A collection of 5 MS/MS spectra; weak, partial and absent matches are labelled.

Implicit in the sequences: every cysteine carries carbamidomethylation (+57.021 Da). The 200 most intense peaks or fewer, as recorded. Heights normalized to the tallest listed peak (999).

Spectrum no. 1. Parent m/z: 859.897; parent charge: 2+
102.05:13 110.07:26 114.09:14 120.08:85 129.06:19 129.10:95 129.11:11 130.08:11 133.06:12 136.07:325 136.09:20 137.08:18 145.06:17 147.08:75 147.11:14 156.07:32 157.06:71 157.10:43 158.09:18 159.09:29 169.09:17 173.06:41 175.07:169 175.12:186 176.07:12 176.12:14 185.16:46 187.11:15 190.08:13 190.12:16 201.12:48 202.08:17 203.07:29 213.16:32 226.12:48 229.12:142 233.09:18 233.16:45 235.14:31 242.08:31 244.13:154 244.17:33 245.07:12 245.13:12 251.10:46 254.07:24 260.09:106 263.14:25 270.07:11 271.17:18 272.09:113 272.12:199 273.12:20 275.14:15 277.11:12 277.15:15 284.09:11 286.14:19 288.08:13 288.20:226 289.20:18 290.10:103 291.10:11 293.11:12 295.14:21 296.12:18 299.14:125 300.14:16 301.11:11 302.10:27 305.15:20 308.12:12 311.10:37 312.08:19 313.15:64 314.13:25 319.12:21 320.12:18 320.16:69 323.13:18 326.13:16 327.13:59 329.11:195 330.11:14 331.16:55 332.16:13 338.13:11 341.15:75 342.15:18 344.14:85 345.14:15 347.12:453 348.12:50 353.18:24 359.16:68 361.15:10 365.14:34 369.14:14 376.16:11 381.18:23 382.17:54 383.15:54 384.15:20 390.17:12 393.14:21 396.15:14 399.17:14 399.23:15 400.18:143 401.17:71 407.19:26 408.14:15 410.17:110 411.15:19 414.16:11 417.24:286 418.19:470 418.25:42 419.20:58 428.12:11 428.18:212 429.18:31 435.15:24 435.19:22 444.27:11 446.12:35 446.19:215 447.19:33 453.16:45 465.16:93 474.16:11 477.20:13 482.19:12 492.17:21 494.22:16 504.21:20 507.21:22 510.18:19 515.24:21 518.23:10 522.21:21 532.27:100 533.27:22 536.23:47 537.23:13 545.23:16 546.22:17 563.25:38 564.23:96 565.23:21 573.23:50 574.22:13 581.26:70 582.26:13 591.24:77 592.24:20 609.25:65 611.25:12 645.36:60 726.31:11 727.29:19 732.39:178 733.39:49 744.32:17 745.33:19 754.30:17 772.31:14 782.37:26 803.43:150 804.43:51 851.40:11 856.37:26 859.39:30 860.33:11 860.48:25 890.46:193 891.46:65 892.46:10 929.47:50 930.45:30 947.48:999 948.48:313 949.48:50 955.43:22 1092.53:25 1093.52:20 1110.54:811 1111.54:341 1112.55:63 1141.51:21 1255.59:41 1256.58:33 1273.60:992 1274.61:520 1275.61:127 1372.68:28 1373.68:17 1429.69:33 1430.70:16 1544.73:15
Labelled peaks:
  175.12 y1
  347.12 y3
  418.19 y4
  532.27 y5
  645.36 y6
  1110.54 y10
  327.13 b2
  428.18 b3
  609.25 b4
  1372.68 b11
  157.06 y1-H2O
  329.11 y3-H2O
  515.24 y5-NH3
  1092.53 y10-H2O
  410.17 b3-H2O
  591.24 b4-H2O
  299.14 a2
  581.26 a4
  400.18 a3 or y4-H2O
  1273.60 a10 or y11-H2O
  110.07 imm H
  411.15 b3-H2O iso1
  429.18 b3 iso1
  533.27 y5 iso1
  592.24 b4-H2O iso1
  1111.54 y10 iso1
  1373.68 b11 iso1
Rank 1: YYTT[Phospho]IHSKLNADGR 75%; alternatively YYTT[Phospho]IHSKLNAGDR 10%; alternatively YYTTIHS[Phospho]KLNADGR 5%; alternatively YYT[Phospho]TIHSKLNADGR 5%

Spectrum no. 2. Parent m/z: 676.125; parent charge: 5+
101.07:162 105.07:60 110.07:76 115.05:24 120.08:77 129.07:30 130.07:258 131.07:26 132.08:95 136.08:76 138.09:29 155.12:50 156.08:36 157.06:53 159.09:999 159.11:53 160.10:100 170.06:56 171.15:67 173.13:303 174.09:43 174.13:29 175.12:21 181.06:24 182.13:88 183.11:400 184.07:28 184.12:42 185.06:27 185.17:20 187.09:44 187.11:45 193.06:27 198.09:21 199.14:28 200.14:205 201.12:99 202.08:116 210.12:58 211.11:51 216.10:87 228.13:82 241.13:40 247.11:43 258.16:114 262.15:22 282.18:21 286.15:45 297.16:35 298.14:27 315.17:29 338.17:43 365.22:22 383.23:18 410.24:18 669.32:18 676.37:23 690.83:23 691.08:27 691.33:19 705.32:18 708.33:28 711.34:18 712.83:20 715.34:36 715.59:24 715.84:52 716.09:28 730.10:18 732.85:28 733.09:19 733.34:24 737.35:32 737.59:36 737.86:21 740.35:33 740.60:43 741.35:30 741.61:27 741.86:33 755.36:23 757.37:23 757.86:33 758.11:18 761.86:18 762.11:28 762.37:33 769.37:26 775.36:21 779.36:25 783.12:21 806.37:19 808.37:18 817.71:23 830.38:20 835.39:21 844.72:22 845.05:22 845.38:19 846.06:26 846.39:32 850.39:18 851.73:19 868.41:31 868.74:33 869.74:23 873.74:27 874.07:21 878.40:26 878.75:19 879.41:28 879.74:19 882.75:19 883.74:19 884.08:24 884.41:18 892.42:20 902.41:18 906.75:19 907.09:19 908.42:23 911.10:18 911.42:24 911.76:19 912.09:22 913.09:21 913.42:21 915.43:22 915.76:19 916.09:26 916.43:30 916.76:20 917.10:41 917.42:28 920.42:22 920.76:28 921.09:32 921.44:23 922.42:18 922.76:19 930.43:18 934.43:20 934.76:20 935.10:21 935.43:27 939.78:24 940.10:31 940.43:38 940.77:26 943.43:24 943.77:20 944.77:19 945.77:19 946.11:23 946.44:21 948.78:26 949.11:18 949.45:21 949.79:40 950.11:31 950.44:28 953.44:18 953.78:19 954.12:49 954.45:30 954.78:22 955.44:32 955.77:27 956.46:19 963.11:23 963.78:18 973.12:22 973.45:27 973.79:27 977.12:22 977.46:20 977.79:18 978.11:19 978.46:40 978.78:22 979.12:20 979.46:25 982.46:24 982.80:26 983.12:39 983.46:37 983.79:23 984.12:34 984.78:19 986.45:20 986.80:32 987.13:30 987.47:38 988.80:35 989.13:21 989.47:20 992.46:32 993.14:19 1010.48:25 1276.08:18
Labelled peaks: no assignments
Rank 1: unassigned

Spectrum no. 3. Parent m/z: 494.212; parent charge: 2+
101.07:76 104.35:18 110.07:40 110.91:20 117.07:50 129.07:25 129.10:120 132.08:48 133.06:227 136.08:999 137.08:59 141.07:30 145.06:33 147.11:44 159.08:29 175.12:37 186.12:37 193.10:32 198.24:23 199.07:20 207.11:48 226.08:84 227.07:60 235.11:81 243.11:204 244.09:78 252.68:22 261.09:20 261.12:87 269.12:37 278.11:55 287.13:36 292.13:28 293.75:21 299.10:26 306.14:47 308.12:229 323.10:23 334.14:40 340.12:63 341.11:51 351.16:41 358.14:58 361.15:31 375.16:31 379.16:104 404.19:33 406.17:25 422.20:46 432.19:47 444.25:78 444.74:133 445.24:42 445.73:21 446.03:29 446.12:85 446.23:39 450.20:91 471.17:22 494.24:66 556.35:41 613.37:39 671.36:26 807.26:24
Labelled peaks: no assignments
Rank 1: no confident match

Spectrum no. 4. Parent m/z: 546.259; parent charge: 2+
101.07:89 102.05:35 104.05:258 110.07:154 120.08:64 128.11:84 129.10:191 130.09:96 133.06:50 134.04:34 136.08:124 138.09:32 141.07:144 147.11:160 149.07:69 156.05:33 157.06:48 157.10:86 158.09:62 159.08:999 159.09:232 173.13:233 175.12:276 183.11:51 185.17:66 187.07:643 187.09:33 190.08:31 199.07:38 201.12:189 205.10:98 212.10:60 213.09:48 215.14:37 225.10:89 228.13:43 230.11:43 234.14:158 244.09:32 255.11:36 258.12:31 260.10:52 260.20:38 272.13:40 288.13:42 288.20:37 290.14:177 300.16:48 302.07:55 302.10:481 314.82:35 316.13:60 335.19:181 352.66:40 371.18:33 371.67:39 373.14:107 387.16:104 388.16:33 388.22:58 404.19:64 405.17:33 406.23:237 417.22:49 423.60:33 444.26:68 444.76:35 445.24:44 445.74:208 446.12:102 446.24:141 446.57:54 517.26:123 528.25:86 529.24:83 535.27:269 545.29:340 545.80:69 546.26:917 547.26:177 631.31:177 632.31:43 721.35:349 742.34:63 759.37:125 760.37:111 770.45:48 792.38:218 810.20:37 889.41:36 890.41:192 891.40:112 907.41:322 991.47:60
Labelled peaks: no assignments
Rank 1: not identified

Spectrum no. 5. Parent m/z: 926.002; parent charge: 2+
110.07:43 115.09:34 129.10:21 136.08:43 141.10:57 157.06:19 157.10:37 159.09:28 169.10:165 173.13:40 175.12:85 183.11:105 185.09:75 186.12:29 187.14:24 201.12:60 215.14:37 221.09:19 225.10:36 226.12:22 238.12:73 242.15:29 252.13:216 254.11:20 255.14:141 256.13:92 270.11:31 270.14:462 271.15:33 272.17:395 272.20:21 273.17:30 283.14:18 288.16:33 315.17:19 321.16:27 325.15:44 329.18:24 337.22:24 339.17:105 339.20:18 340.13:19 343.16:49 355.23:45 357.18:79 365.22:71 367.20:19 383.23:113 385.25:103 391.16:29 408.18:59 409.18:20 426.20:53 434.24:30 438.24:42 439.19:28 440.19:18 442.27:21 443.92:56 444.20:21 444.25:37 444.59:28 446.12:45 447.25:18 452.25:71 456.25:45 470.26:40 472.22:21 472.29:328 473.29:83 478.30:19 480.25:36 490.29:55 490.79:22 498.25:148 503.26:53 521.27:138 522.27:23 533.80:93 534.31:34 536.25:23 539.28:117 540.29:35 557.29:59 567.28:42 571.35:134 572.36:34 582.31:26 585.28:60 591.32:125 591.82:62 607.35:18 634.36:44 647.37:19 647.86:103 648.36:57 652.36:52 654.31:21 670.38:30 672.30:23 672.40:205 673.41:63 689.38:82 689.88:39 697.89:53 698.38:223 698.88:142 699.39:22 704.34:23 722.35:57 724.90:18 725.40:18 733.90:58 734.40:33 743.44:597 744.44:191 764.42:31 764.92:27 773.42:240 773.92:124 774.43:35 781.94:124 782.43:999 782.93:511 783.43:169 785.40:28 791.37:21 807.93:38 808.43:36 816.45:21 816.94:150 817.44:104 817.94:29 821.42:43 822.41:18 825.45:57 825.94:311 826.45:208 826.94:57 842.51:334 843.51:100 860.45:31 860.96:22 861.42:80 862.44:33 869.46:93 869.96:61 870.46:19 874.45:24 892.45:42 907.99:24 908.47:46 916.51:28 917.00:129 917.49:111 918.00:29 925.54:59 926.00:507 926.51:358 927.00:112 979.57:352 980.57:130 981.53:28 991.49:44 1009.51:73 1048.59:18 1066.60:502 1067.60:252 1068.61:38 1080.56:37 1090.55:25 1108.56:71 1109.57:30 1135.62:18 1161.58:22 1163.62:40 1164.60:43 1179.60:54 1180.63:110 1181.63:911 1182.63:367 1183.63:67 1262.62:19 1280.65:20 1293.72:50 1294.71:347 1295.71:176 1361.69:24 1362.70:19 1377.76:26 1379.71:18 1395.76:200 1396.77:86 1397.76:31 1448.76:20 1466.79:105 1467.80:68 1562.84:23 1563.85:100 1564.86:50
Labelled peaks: no assignments
Rank 1: no peptide assigned

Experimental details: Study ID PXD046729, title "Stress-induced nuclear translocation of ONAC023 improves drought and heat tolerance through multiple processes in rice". The sample was taken from Oryza sativa. The study asks how the rice NAC transcription factor ONAC023 is moved into the nucleus under drought and heat stress. Anti-FLAG immunoprecipitation followed by mass spectrometry was done on seedlings of a line overexpressing FLAG-tagged ONAC023 and on wild-type seedlings, after drought or heat stress, in two repeats, to find interacting proteins. Experimental condition: strain: Zhonghua 11 (japonica); material: seedlings; extract: anti-FLAG immunoprecipitation, in-gel trypsin digest. Mass spectrometer used: LTQ Orbitrap Velos. Fragment masses are of low resolution, good to about 0.5 m/z.